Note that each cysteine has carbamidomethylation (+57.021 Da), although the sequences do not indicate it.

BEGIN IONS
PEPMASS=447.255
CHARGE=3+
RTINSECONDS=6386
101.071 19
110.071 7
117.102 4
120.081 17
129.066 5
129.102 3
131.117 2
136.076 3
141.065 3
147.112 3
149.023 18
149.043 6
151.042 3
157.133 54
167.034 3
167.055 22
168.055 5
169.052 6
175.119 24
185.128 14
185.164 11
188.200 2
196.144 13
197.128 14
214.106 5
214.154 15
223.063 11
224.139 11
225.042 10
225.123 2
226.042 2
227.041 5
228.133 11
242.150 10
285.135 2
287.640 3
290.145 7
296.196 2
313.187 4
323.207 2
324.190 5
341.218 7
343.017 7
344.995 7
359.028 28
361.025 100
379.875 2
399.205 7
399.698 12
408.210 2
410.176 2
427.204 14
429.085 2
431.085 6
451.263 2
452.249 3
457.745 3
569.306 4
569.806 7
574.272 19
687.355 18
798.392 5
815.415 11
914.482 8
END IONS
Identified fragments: a2 = 157.133 | y1 = 175.119 | Q immonium = 101.071 | y4 = 574.272 | y5 = 687.355 | F immonium = 120.081 | y3 = 427.204 | b2 = 185.128 | y6-17^2 = 399.698 | y6 = 815.415 | y7 = 914.482 | H immonium = 110.071 | y9-17^2 = 569.806 | y6-18^2 = 399.205 | y2 = 290.145 | int. QLV = 341.218 | y6-17 = 798.392 | y3^2 = 214.106 | b3 = 313.187 | y9-18^2 = 569.306 | y4^2 = 287.640 | y7^2 = 457.745 | y6^2 = 408.210 | y3-17 = 410.176
Call: ALQLVQLFHDR
Match confidence: 99%
Modifications: none
Share of listed intensity explained: 43%
Bonds covered: 9 of 10
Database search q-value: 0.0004
Residues whose order the peaks leave open: A1-L2

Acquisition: Peptides were generated by digestion with trypsin. Data were collected with HCD fragmentation on Q Exactive.